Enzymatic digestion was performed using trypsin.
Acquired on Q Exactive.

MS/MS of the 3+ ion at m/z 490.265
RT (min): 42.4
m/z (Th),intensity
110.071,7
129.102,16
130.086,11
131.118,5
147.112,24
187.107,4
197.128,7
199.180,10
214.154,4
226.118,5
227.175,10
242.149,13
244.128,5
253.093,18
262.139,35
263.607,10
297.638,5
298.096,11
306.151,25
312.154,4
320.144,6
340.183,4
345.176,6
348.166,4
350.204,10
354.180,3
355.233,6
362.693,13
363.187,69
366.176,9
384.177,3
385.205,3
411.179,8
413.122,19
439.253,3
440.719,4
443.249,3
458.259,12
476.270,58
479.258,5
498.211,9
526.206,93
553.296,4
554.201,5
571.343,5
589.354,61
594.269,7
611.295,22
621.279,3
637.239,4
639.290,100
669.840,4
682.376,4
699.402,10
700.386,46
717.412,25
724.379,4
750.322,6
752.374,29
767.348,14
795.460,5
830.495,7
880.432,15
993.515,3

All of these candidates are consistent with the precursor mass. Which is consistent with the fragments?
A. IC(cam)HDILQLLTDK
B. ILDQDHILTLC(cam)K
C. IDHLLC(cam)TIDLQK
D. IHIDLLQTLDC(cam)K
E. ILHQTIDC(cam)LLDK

(A)

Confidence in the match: confident
Fragment assignments: 147.112 (y1+) | 262.139 (y2+) | 363.187 (y3+) | 476.270 (y4+) | 589.354 (y5+) | 717.412 (y6+) | 830.495 (y7+) | 411.179 (b3+) | 526.206 (b4+) | 263.607 (b4++) | 639.290 (b5+) | 752.374 (b6+) | 880.432 (b7+) | 440.719 (b7++) | 993.515 (b8+) | 129.102 (y1-H2O+) | 130.086 (y1-NH3+) | 244.128 (y2-H2O+) | 345.176 (y3-H2O+) | 458.259 (y4-H2O+) | 571.343 (y5-H2O+) | 699.402 (y6-H2O+) | 700.386 (y6-NH3+) | 350.204 (y6-H2O++) | 669.840 (y11-NH3++) | 621.279 (b5-H2O+) | 498.211 (a4+) | 611.295 (a5+) | 724.379 (a6+) | 199.180 (internal IL-CO) | 214.154 (internal LQ-CO) | 227.175 (internal IL) | 242.149 (internal LQ) | 253.093 (internal HD) | 298.096 (internal C(cam)H) | 355.233 (internal ILQ) | 366.176 (internal HDI) | 413.122 (internal C(cam)HD) | 443.249 (internal LLTD) | 479.258 (internal HDIL) | 110.071 (imm. H)